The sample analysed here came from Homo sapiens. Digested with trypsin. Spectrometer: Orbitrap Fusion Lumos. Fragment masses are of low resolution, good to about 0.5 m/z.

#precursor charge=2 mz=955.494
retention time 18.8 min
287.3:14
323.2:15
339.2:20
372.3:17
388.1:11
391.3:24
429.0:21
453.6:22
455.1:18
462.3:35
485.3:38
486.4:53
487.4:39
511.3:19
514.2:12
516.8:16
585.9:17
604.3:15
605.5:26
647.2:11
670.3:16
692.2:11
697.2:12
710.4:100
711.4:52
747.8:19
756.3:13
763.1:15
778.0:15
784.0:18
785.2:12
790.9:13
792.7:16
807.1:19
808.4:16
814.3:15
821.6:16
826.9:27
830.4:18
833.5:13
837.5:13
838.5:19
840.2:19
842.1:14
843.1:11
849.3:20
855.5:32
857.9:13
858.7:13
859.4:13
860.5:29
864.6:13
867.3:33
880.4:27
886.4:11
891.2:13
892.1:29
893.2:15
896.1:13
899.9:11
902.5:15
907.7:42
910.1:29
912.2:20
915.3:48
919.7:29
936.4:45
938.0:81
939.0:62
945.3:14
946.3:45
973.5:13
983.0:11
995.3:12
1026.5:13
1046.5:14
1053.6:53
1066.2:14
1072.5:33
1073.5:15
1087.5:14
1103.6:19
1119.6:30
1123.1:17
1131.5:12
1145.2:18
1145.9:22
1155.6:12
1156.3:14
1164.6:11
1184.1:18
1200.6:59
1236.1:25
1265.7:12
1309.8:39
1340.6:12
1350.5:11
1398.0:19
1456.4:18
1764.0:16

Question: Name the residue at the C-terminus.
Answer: Lysine, symbol K.

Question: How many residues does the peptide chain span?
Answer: 17 residues long.

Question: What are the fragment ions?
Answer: {"y4": 485.3, "y6": 710.4, "y7": 838.5, "y9": 1053.6, "y11": 1309.8, "y15^2": 855.5, "b10": 1072.5, "b11": 1200.6, "b16": 1764.0, "y10-NH3": 1164.6, "prec-H2O^2": 946.3, "y6 isotope": 711.4, "b10 isotope": 1073.5}

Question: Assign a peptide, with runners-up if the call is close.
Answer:
#1 LSGPVM(ox)QQSQQPQPLQK (prob. 99%)